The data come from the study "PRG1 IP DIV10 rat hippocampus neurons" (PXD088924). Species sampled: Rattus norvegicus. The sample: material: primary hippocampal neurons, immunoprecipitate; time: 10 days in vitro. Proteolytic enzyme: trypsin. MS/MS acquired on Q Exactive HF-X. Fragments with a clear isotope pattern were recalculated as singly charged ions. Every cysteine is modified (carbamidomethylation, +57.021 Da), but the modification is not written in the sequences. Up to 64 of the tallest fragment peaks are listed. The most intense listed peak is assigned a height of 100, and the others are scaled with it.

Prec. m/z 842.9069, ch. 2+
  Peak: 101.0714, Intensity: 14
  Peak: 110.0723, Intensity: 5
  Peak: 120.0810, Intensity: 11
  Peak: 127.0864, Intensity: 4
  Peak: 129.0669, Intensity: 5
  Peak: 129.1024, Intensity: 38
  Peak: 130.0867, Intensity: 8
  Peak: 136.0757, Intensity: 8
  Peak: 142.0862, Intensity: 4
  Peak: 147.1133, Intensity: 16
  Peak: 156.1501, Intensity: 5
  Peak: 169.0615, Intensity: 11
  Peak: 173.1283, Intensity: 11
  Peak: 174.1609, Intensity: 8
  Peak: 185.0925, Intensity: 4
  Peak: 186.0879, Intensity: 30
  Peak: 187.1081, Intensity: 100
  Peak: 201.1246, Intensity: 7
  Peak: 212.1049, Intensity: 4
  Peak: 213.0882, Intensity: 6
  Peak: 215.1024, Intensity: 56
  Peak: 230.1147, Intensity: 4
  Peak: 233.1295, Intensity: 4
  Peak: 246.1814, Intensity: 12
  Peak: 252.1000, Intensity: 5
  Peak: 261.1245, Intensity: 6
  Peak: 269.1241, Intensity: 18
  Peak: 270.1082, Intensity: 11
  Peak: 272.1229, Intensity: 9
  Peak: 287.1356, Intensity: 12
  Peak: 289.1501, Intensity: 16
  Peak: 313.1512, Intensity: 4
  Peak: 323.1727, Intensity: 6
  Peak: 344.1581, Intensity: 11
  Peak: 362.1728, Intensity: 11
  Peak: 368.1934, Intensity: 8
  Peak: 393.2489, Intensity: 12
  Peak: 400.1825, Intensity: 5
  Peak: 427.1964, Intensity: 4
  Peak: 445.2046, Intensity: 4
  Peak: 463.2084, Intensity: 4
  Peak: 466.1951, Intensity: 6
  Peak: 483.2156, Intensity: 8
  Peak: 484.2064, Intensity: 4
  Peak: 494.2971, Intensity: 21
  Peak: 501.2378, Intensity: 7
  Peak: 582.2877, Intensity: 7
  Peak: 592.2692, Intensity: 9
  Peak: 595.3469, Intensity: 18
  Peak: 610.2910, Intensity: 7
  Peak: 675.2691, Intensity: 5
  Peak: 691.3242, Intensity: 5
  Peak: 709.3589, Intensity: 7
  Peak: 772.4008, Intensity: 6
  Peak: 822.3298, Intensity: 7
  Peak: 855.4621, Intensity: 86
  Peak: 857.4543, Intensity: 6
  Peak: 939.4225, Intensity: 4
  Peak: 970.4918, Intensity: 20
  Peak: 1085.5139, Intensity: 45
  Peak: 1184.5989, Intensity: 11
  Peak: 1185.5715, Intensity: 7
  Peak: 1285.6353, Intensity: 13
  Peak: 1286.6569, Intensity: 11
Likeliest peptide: DVGQTVDDPYTTFVK 99%
Monoisotopic mass: 1683.7992 Da; Bond coverage: 12 of 14; Neutral mass: 1683.799 Da; Order taken from the database: D1-V2, P9-Y10
Fragment ions: 147.11 -> y1; 246.18 -> y2; 393.25 -> y3; 494.30 -> y4; 595.35 -> y5; 855.46 -> y7; 970.49 -> y8; 1085.51 -> y9; 1184.60 -> y10; 1285.64 -> y11; 215.10 -> b2; 272.12 -> b3; 400.18 -> b4; 501.24 -> b5; 129.10 -> y1-H2O; 130.09 -> y1-NH3; 483.22 -> b5-H2O; 484.21 -> b5-NH3; 582.29 -> b6-H2O; 187.11 -> a2; 173.13 -> internal TV-CO; 185.09 -> internal DP-CO; 186.09 -> internal GQ; 201.12 -> internal TV; 212.10 -> internal QT-H2O; 213.09 -> internal DP; 230.11 -> internal QT; 233.13 -> internal PY-CO; 261.12 -> internal PY; 269.12 -> internal GQT-H2O; 287.14 -> internal GQT; 344.16 -> internal PYT-H2O; 362.17 -> internal PYT; 610.29 -> internal PYTTF; 709.36 -> internal PYTTFV; 101.07 -> imm(Q); 120.08 -> imm(F); 136.08 -> imm(Y)